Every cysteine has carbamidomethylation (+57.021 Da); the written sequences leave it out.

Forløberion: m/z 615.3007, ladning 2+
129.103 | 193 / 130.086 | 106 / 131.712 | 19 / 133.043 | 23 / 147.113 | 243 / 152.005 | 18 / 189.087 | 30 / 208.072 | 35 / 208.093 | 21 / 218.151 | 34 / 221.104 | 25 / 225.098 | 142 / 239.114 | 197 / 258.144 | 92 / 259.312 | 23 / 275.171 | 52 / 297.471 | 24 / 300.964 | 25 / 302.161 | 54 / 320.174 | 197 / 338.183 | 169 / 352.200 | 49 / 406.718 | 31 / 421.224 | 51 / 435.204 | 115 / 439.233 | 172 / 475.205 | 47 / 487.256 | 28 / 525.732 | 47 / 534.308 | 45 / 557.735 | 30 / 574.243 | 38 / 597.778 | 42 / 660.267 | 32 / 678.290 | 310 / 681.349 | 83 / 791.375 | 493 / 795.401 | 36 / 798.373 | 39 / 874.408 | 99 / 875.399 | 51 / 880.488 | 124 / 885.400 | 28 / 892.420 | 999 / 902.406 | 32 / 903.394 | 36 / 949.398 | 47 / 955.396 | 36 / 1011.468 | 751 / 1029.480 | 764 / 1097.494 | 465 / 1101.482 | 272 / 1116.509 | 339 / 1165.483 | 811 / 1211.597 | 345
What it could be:
1. LSHTLENCQK [0.99]
Modified residues: only the fixed ones | Formula: C50H84N16O18S | Calculated mass: 1228.5870 Da | Matched intensity: 68% | Bonds covered: 9 of 9 | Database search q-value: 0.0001 | Measured neutral mass: 1228.587 Da | Stretches of unproven order: none
Fragment assignments: y7 = 892.420 | y8 = 1029.480 | y8-H2O = 1011.468 | y6 = 791.375 | y9 = 1116.509 | y5 = 678.290 | y1 = 147.113 | int HT = 239.114 | b3-H2O = 320.174 | y1-H2O = 129.103 | b4 = 439.233 | b3 = 338.183 | int SH = 225.098 | y3 = 435.204 | y1-NH3 = 130.086 | y7-H2O = 874.408 | y2-NH3 = 258.144 | b6 = 681.349 | y2 = 275.171 | y7-NH3 = 875.399 | b4-H2O = 421.224 | int HTL = 352.200 | b5-H2O = 534.308 | b7 = 795.401 | y5-H2O = 660.267 | int HT-H2O = 221.104 | imm C(cam) = 133.043

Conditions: Species listed for the study: Spodoptera frugiperda and Trichoplusia ni. Recorded for this sample: strain: High Five; material: cells; extract: tryptic peptides, high pH reversed-phase prefractionated; method: MaxQuant Andromeda peak list, HCD FTMS. Digestion protease: trypsin. Fragment m/z values are singly charged equivalents where a charge could be assigned, and as recorded otherwise.